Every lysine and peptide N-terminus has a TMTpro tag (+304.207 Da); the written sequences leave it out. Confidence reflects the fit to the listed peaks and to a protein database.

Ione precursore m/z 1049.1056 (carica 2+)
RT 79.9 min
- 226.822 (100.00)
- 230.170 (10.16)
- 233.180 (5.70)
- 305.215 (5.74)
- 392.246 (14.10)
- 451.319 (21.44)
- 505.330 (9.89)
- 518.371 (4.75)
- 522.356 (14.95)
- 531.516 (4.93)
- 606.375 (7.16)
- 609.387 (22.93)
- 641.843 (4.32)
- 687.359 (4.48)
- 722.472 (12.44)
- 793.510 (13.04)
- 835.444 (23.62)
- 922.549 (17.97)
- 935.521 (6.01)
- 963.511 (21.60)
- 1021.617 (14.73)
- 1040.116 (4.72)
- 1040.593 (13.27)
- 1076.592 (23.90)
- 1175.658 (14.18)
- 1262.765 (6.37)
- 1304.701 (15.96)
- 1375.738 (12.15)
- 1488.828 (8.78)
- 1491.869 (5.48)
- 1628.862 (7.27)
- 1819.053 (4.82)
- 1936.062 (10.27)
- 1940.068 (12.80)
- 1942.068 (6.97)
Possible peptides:
1. SLTNDQIVEALSAK | 0.99
Formula: C79[13C]14H159N19[15N]4O30 | Calculated monoisotopic mass: 2096.1974 Da | Intensity explained: 60% | Source protein: Large ribosomal subunit protein bL12 (rplL, Q6MJ06) | Protein positions: 2-15 | Observed mass: 2096.197 Da | Residues whose order the peaks leave open: N4-D5
Fragment ions: 305.215 = whole tag, 392.246 = b1, 451.319 = y1, 505.330 = b2, 522.356 = y2, 606.375 = b3, 609.387 = y3, 722.472 = y4, 793.510 = y5, 835.444 = b5, 922.549 = y6, 963.511 = b6, 1021.617 = y7, 1040.593 = precursor-NH3 2+, 1076.592 = b7, 1175.658 = b8, 1262.765 = y9, 1304.701 = b9, 1375.738 = b10, 1488.828 = b11

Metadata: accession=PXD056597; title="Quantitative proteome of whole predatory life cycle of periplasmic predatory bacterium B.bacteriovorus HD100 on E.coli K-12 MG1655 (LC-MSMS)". This one is from Bdellovibrio bacteriovorus HD100. The sample: strain: HD100 and K-12 MG1655; material: cell pellet; genotype: wild type; medium: Ca/HEPES buffer. Proteins were digested with trypsin. Data were collected on Orbitrap Fusion Lumos.